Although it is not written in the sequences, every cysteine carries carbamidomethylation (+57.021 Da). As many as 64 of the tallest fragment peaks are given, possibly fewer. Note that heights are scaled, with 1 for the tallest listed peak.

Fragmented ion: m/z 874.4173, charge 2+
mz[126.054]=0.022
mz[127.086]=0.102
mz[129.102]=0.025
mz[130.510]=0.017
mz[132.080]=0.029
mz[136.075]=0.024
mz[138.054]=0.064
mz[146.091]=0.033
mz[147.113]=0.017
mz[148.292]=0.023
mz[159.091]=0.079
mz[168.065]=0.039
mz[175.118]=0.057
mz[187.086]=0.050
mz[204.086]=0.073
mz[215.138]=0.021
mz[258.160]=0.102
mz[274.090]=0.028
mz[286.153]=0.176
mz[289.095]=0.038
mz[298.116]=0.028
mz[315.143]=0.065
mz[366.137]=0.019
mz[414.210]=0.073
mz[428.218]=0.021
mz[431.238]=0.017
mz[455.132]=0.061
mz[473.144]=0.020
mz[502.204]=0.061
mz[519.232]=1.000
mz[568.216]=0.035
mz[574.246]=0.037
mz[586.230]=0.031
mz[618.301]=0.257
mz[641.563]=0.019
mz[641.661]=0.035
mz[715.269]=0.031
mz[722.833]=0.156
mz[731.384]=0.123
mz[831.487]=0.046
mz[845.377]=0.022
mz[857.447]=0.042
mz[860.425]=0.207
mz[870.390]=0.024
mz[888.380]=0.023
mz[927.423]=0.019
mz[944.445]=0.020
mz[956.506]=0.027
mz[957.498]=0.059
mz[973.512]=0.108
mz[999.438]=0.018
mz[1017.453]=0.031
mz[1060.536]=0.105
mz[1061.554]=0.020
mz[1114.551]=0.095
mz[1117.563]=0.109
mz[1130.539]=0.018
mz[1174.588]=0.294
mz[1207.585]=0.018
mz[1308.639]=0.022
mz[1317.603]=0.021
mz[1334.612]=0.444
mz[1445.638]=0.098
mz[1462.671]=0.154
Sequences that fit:
1) VWQCGGSLEIVPCSR (secure, 99%)
Mods: only the fixed ones | Mass error: +1.1 ppm | Bond coverage: 11 of 14 | Measured neutral mass: 1746.820 Da | Order taken from the database: V1-W2, P12-S14
Labelled peaks:
159.091  imm. W
175.118  y1
258.160  a2
286.153  b2
289.095  internal QC
315.143  internal WQ
414.210  b3
502.204  y4-NH3
519.232  y4
574.246  b4
618.301  y5
722.833  y13-H2O++
731.384  y6
860.425  y7
870.390  b8-H2O
973.512  y8
999.438  b9-H2O
1060.536  y9
1117.563  y10
1174.588  y11
1308.639  b12-H2O
1334.612  y12
1445.638  y13-NH3
1462.671  y13

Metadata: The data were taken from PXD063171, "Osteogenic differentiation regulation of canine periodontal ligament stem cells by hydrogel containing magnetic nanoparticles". This sample is of Canis lupus lupus origin. Conditions of this sample: material: periodontal ligament stem cells. Digestion: trypsin. The data come from Q Exactive.